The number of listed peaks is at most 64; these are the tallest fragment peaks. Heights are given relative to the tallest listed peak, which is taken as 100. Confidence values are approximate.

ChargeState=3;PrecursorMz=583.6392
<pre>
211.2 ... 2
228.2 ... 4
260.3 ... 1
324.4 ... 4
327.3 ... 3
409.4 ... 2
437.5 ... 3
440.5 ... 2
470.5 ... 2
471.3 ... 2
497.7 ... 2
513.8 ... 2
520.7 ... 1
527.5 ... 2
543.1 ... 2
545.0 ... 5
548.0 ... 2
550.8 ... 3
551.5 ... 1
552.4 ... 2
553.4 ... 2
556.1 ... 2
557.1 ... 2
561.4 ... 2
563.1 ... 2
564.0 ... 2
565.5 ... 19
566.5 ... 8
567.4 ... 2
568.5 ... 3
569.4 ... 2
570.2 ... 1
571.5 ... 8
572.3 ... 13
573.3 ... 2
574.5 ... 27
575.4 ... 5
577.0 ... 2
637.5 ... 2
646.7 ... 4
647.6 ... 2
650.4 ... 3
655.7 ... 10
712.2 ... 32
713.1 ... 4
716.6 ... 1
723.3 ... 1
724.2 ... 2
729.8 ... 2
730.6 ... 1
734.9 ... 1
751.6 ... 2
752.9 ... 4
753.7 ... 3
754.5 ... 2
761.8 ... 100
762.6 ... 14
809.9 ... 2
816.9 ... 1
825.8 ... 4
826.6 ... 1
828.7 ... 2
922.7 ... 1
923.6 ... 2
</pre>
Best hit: VQVIQQINHDGEVNR
ID confidence: almost certain, 99%
Mods: none; Cleavages seen: 6 of 14; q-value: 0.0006; Observed mass: 1747.896 Da; Stretches of unproven order: Q6-D10, G11-R15
Peak identities:
574.5	y5+
655.7	y11++
437.5	y11+++
712.2	y12++
761.8	y13++
825.8	y14++
228.2	b2+
327.3	b3+
568.5	b5+
575.4	y5+ 13C

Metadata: The sample was obtained from Selaginella moellendorffii. Sample conditions: run type: fraction series; material: green tissue; extract: native protein extract, size exclusion chromatography; fraction: SEC fraction 23. The sample was digested using trypsin. Spectra from Orbitrap Fusion Lumos. Fragment tolerance: 0.5 m/z.